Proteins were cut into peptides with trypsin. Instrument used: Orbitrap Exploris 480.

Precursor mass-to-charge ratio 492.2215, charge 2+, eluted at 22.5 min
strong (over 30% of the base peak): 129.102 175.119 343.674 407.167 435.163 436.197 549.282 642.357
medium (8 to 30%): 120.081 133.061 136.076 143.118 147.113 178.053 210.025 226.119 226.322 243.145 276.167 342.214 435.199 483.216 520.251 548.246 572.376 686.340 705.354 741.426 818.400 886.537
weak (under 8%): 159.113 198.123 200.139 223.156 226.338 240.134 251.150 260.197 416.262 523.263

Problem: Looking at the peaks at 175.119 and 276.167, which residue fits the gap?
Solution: gap=101.048; residue=threonine (T); residue mass=101.048

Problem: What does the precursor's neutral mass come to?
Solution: The m/z less the proton mass (1.00728), all multiplied by 2, is 982.428 Da.

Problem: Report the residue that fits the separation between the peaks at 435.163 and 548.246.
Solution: The spacing comes out at 113.083. That corresponds to leucine or isoleucine (L/I), residue mass 113.084.

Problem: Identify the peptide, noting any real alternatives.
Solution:
1. (pyro)-QGEHIC(cam)TR | 99%

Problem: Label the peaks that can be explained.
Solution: 549.282 -> y4 | 436.197 -> y3 | 435.163 -> b4 | 175.119 -> y1 | 407.167 -> a4 | 343.674 -> y5^2 | 520.251 -> a5 | 276.167 -> y2 | 548.246 -> b5 | 483.216 -> p-18^2 | 686.340 -> y5
Apparently also in the isolation window: NKVPELQR/2 at m/z 492.29, with 243.145 -> b2 | 342.214 -> b3 | 416.262 -> y3 | 642.357 -> y5 | 741.426 -> y6